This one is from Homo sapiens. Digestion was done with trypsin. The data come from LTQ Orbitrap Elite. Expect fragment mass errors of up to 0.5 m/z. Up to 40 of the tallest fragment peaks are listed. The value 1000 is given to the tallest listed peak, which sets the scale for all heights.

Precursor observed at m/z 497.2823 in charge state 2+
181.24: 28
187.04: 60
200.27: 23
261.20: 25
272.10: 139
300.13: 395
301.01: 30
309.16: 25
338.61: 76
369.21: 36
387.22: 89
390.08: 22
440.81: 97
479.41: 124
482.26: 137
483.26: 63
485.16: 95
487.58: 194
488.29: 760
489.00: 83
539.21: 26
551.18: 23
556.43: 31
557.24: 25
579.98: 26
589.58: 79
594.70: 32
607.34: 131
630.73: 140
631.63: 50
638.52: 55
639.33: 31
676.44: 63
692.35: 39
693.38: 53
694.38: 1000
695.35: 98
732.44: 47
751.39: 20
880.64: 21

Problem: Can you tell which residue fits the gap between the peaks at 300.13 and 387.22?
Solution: Between the peaks lies a gap of 87.09, matching serine (S), for which the residue mass is 87.03.

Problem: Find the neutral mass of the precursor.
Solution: A neutral mass of 992.550 Da follows from (m/z − 1.00728) × 2.

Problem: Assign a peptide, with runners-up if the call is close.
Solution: LWSLGQQR[Label:13C(6)]
Confidence: secure
Runners-up: none in contention

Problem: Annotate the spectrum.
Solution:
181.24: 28 y1
187.04: 60 ?
200.27: 23 ?
261.20: 25 ?
272.10: 139 a2
300.13: 395 b2
301.01: 30 ?
309.16: 25 y2
338.61: 76 ?
369.21: 36 b3-H2O
387.22: 89 b3
390.08: 22 ?
440.81: 97 y7++
479.41: 124 ?
482.26: 137 b4-H2O
483.26: 63 ?
485.16: 95 ?
487.58: 194 ?
488.29: 760 precursor-H2O++
489.00: 83 ?
539.21: 26 b5-H2O
551.18: 23 ?
556.43: 31 ?
557.24: 25 ?
579.98: 26 ?
589.58: 79 ?
594.70: 32 ?
607.34: 131 y5
630.73: 140 ?
631.63: 50 ?
638.52: 55 ?
639.33: 31 ?
676.44: 63 y6-H2O
692.35: 39 ?
693.38: 53 ?
694.38: 1000 y6
695.35: 98 y6 13C
732.44: 47 ?
751.39: 20 ?
880.64: 21 y7